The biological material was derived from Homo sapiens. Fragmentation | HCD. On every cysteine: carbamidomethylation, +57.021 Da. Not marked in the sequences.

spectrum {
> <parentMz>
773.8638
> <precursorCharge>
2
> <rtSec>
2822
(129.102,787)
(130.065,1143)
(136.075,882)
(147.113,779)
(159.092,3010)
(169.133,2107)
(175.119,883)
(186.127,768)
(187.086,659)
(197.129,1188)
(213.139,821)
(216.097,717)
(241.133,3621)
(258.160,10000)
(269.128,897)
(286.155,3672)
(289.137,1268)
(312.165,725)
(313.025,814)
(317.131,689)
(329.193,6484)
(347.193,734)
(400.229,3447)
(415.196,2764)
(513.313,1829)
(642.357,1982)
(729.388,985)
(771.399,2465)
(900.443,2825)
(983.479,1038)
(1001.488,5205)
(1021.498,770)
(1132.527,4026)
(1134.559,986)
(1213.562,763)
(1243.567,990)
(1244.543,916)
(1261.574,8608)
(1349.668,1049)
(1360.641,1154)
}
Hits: {"WVEMTEEELAPGR": "almost certain"}
PTMs: none
Error: -0.2 ppm
Intensity explained: 73%
Bonds covered: 11 of 12
Protein: Amyloid beta precursor protein binding family B member 1 (APBB1, O00213)
Stretches of unproven order: P11-G12
Annotated peaks:
175.119  y1
329.193  y3
400.229  y4
513.313  y5
642.357  y6
771.399  y7
900.443  y8
1001.488  y9
1132.527  y10
1261.574  y11
1360.641  y12
286.155  b2
415.196  b3
312.165  y3-NH3
983.479  y9-H2O
1243.567  y11-H2O
1244.543  y11-NH3
258.160  a2
159.092  imm(W)